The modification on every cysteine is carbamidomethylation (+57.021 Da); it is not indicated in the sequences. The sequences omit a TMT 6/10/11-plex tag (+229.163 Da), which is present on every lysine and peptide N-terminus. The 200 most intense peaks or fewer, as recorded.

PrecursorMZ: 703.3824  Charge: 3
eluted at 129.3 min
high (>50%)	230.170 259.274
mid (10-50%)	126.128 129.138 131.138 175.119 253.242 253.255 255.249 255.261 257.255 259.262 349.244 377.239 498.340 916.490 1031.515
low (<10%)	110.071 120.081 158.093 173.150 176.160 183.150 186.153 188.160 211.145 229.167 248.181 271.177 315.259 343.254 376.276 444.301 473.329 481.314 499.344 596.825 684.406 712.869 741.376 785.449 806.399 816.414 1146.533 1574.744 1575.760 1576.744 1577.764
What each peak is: 230.170 cleaved tag, 126.128 reporter ion, 131.138 reporter ion, 498.340 y4, 175.119 y1, 129.138 reporter ion, 349.244 a1, 377.239 b1, 1031.515 y9, 916.490 y8, 596.825 b6²⁺, 120.081 immonium F, 481.314 y4-NH3, 271.177 y2-NH3, 816.414 int PMKDD, 1146.533 y10, 684.406 y6, 785.449 y7, 741.376 b9²⁺, 712.869 b8²⁺, 158.093 y1-NH3, 499.344 y4 M+1
Candidates, best first:
#1 FPMKDDMTGEPLIR, very high, 99%
Mods: only the fixed ones; Theoretical neutral mass: 2107.1212 Da; Precursor error: +2.0 ppm; From protein: Adenylate kinase (MGAL_10B014075, A0A8B6GKD6); Observed mass: 2107.125 Da; Order taken from the database: P2-K4, P11-I13

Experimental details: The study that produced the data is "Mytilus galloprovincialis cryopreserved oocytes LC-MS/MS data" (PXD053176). Source organism: Mytilus galloprovincialis. Sample conditions: material: oocytes; multiplexed conditions: seawater control, DMSO 1.5 M, ethylene glycol 1.5 M, each cryoprotectant with flash freezing or monitored slow freezing; fraction: 6. Protease used: trypsin. Spectrometer: LTQ Orbitrap Elite.